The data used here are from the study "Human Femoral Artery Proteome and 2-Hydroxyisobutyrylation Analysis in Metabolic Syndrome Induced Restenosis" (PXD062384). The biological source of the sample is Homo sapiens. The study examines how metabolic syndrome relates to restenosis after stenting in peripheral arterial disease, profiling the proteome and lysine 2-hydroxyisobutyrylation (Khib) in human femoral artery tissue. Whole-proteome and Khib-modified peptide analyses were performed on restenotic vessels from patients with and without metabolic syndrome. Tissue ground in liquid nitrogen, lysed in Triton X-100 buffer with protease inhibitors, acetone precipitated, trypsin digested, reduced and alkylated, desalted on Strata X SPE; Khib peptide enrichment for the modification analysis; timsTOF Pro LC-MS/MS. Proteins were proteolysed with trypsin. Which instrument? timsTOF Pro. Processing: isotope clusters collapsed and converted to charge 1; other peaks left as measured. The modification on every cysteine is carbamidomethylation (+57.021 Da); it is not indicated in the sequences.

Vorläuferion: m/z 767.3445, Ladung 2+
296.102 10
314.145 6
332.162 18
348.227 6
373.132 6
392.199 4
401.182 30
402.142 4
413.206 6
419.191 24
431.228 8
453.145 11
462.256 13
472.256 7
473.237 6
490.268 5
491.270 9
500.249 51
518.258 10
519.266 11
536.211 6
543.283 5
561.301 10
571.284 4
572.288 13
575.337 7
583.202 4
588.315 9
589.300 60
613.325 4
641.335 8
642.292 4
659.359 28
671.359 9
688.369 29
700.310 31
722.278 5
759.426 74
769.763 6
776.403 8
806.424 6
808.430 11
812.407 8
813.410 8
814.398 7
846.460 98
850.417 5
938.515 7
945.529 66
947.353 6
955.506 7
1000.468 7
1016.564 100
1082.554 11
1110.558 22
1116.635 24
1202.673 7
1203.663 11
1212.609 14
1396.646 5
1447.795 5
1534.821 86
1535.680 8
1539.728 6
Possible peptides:
  CYEQFFAPLCAK (strong)
PTMs: only the fixed ones; Formula: C70H100N16O19S2; Monoisotopic mass: 1532.6792 Da; Backbone bonds with an ion: 5 of 11; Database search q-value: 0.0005; Protein's organism: Homo sapiens; Order not shown by the fragments: C1-E3, Q4-F5, L9-K12
Fragment matches: a2 (296.102), b3 (453.145), y4 (491.270), y5-17 (571.284), y5 (588.315), y6 (659.359), y7 (806.424)